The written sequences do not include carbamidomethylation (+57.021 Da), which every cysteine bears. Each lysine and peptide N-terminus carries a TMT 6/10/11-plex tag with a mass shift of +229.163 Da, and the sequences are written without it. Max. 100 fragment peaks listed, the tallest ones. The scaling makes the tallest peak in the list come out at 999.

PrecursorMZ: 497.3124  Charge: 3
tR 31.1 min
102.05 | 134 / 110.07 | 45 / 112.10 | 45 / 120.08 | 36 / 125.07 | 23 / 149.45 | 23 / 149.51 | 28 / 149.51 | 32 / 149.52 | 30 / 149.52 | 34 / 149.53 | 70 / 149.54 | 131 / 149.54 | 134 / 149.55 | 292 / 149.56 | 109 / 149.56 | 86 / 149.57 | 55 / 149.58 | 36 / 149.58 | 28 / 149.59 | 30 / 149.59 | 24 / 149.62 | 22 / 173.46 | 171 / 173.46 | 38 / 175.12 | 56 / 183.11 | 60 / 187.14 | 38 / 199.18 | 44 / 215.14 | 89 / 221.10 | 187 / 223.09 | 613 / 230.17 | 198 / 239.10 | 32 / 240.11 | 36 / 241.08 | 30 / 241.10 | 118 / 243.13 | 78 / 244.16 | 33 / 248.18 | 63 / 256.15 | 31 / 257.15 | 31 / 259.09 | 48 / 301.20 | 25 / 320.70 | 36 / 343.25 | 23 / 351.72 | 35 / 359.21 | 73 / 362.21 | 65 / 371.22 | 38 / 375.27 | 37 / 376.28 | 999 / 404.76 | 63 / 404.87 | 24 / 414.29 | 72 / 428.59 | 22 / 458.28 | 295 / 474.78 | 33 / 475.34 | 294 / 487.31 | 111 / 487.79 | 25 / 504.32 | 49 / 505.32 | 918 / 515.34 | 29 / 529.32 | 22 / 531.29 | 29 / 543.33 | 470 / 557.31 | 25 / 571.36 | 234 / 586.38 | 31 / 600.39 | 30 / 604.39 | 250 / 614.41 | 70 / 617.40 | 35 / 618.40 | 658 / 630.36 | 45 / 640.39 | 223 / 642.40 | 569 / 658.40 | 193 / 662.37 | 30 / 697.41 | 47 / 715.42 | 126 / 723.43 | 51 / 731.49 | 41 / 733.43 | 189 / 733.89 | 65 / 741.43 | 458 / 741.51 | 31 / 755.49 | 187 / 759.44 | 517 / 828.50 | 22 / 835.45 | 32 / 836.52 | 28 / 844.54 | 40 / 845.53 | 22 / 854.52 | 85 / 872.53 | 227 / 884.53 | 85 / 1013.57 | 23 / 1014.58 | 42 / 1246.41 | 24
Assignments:
mz,ion
376.28,y1
505.32,y2
618.40,y3
731.49,y4
359.21,b1
458.28,b2
571.36,b3
658.40,b4
759.44,b5
872.53,b6
487.31,y2-18
244.16,y2-18^2+
600.39,y3-18
640.39,b4-18
741.43,b5-18
854.52,b6-18
187.14,internal TL-28
215.14,internal TL
243.13,internal LE
102.05,E immonium
230.17,whole tag
ID: EVISTLLEK
Chance of being right: 99%
PTMs: only the fixed ones | Chemical formula: C62[13C]8H122N12[15N]2O20 | Calculated mass: 1488.9169 Da | Error: -1.0 ppm | Share of listed intensity explained: 47% | Cleavages seen: 8 of 8 | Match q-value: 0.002 | From protein: Unconventional myosin-IXb (MYO9B, Q13459) | Protein positions: 915-923 | Neutral mass: 1488.915 Da | Order not fixed by the main ion series: none
Likely co-fragmented peptide: ALEVLEEVK (3+, m/z 496.64): b2 414.29, y2 475.34, b3 543.33, y3 604.39, b4 642.40, y4 733.43, b5 755.49, b6 884.53, b7 1013.57

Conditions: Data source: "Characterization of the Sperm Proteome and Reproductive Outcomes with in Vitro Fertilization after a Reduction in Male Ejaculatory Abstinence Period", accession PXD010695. Species: Homo sapiens. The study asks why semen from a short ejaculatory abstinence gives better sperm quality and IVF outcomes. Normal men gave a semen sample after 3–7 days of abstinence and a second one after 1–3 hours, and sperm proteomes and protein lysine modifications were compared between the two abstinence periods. The sample: material: sperm from semen; clinical group: normal. Proteins were subjected to digestion with trypsin. Mass spectrometer Orbitrap Fusion, fragmentation HCD.